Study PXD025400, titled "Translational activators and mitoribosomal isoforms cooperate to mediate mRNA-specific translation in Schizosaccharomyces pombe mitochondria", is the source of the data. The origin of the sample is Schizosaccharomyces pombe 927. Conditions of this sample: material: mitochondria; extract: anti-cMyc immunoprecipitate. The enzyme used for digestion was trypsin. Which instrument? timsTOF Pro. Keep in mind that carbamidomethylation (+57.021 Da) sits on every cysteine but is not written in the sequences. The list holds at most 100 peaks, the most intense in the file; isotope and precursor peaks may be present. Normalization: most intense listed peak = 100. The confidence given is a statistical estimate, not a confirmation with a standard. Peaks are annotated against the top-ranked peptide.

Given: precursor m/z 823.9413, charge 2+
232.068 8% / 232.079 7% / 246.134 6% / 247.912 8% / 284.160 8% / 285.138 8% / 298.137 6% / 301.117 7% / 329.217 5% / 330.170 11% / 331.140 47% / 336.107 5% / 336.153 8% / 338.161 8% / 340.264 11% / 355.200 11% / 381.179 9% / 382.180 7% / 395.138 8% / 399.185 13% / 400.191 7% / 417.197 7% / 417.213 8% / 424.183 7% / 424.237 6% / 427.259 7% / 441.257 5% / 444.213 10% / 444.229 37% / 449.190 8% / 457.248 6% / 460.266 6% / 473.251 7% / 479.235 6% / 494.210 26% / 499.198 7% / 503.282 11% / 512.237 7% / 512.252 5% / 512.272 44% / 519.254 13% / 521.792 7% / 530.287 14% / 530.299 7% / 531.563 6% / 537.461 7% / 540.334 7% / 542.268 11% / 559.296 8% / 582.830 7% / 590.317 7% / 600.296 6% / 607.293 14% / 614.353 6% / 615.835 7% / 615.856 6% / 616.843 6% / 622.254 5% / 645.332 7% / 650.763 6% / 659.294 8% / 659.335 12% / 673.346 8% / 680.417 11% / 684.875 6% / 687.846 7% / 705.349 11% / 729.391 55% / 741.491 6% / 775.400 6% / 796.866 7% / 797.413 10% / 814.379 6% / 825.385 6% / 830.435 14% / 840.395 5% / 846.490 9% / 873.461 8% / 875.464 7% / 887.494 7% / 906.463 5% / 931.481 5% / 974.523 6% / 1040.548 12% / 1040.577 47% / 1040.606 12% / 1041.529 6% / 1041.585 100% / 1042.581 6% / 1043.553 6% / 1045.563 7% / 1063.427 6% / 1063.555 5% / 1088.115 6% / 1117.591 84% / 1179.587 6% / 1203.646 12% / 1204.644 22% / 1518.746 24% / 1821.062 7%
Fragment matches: 232.079 b2, 331.140 b3, 444.229 b4, 512.252 int(PLWD), 512.272 y9-NH3 2+, 519.254 y4, 607.293 b5, 729.391 y6, 830.435 y7, 1040.577 y9, 1203.646 y10
Peptide: ACVIYPITPLWDAK, 99%
Formula: C78H119N17O20S | Theoretical neutral mass: 1645.8538 Da | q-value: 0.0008 | From protein: Mitochondrial Rho GTPase 1 (gem1, O59781) | Taxon: Schizosaccharomyces pombe | Residues the ladder does not order: A1-C2, P6-I7, P9-L10, W11-K14
Probably co-isolated: TDISLPFITADATGPK/2 at m/z 823.94, with 417.197 b4, 659.335 y7, 873.461 y9, 1117.591 y11